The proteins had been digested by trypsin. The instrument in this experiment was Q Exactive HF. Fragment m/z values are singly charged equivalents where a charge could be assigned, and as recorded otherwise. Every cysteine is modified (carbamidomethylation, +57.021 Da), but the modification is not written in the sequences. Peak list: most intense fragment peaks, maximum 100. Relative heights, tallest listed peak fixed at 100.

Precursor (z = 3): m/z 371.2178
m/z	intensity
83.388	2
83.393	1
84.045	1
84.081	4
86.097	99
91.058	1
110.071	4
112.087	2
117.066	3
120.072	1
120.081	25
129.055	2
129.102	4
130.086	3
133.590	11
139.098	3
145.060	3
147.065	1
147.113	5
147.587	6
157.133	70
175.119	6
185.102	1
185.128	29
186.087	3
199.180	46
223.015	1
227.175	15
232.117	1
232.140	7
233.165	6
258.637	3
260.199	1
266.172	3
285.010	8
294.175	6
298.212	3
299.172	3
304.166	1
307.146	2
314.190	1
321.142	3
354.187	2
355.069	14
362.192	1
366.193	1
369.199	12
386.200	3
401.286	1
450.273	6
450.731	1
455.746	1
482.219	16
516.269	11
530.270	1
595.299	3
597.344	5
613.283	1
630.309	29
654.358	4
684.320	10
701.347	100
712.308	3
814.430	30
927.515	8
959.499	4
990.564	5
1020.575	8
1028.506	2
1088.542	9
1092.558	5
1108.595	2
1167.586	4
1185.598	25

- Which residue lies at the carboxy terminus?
  Arginine (R).

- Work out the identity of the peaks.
  175.119: y(1) +R
232.140: y(2) +G
369.199: y(3) +H
185.102: y(3)^2
516.269: y(4) +F
258.637: y(4)^2
630.309: y(5) +N
701.347: y(6) +A
814.430: y(7) +I
927.515: y(8) +L
185.128: b(2) +AL
298.212: b(3) +L
613.283: y(5)-NH3
307.146: y(5)-NH3^2
684.320: y(6)-NH3
455.746: y(8)-NH3^2
157.133: a(2)
186.087: internal-AN
199.180: internal-LL-CO
227.175: internal-LL
299.172: internal-IAN
86.097: imm(L/I)
110.071: imm(H)
112.087: imm(R-NH3)
120.081: imm(F)

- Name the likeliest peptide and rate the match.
  ALLIANFHGR
Estimated probability: 99%

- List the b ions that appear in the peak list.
  b2 and b3.